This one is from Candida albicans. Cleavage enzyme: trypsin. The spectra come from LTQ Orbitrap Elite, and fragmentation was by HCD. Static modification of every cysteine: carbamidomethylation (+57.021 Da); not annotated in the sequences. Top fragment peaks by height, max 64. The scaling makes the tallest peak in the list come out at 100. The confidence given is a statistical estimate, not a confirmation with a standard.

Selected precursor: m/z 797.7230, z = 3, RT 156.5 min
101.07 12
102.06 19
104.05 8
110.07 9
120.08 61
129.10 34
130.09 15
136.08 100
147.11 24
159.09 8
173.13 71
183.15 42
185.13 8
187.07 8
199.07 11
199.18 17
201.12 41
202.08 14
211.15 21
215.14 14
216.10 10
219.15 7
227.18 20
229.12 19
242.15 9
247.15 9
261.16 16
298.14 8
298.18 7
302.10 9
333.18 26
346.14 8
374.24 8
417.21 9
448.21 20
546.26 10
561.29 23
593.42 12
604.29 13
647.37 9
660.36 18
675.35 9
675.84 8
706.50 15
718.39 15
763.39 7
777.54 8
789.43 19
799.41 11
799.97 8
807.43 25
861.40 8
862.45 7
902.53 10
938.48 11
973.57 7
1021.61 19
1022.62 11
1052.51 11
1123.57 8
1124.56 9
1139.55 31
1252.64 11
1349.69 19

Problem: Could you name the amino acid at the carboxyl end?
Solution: K (lysine).

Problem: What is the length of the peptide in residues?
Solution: Its length is 21 residues.

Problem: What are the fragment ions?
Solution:
y1 +K 147.11
y3 +GE 333.18
y4 +D 448.21
y5 +I 561.29
y6 +V 660.36
y7 +F 807.43
y8 +M 938.48
y9 +N 1052.51
y11 +IS 1252.64
y12 +P 1349.69
y12^2 675.35
b2 +TV 201.12
b4 +ES 417.21
b10 1139.55
y1-H2O 129.10
y1-NH3 130.09
y7-H2O 789.43
b5-H2O 546.26
b8-H2O 861.40
a2 173.13
internal PI-CO 183.15
internal GE 187.07
internal SN 202.08
internal PI 211.15
internal FV-CO 219.15
internal VE 229.12
internal FV 247.15
internal PIS 298.18
internal DGE 302.10
E immonium 102.06
M immonium 104.05
F immonium 120.08
Y immonium 136.08

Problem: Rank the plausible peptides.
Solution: TVESFVESYPISNMFVIDGEK
Confidence: secure, 99%
Next best: none